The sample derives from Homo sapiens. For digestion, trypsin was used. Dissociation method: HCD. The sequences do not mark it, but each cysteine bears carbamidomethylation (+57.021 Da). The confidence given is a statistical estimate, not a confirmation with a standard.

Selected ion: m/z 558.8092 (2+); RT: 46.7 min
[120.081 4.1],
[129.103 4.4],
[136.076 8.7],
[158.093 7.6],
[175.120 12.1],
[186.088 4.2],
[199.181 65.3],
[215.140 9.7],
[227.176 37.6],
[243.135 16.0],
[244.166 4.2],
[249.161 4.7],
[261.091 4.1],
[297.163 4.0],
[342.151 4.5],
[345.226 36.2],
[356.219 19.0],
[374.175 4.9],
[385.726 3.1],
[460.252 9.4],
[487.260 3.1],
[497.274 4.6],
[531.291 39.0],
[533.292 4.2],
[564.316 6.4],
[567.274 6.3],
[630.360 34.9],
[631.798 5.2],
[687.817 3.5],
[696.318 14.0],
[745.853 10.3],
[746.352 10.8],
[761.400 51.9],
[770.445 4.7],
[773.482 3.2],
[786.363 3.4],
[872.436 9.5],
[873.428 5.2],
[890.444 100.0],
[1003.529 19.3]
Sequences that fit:
- ILQ(deam)MVADGIR, probability 99%
PTMs: deamidation on Q3
Mass error: +2.7 ppm
Bond coverage: 8 of 9
Protein match: Serine/threonine-protein kinase H2 (PSKH2, Q96QS6)
Location: 163-172
Annotated peaks:
[120.081 4.1] <n/a>,
[129.103 4.4] <n/a>,
[136.076 8.7] <n/a>,
[158.093 7.6] <y1-17>,
[175.120 12.1] <y1>,
[186.088 4.2] <n/a>,
[199.181 65.3] <a2>,
[215.140 9.7] <internal-LQ(deam)-28>,
[227.176 37.6] <b2>,
[243.135 16.0] <internal-LQ(deam)>,
[244.166 4.2] <n/a>,
[249.161 4.7] <n/a>,
[261.091 4.1] <internal-Q(deam)M>,
[297.163 4.0] <n/a>,
[342.151 4.5] <n/a>,
[345.226 36.2] <y3>,
[356.219 19.0] <b3>,
[374.175 4.9] <internal-LQ(deam)M>,
[385.726 3.1] <n/a>,
[460.252 9.4] <y4>,
[487.260 3.1] <b4>,
[497.274 4.6] <n/a>,
[531.291 39.0] <y5>,
[533.292 4.2] <n/a>,
[564.316 6.4] <n/a>,
[567.274 6.3] <n/a>,
[630.360 34.9] <y6>,
[631.798 5.2] <n/a>,
[687.817 3.5] <n/a>,
[696.318 14.0] <n/a>,
[745.853 10.3] <n/a>,
[746.352 10.8] <n/a>,
[761.400 51.9] <y7>,
[770.445 4.7] <n/a>,
[773.482 3.2] <n/a>,
[786.363 3.4] <n/a>,
[872.436 9.5] <y8-18>,
[873.428 5.2] <n/a>,
[890.444 100.0] <y8>,
[1003.529 19.3] <y9>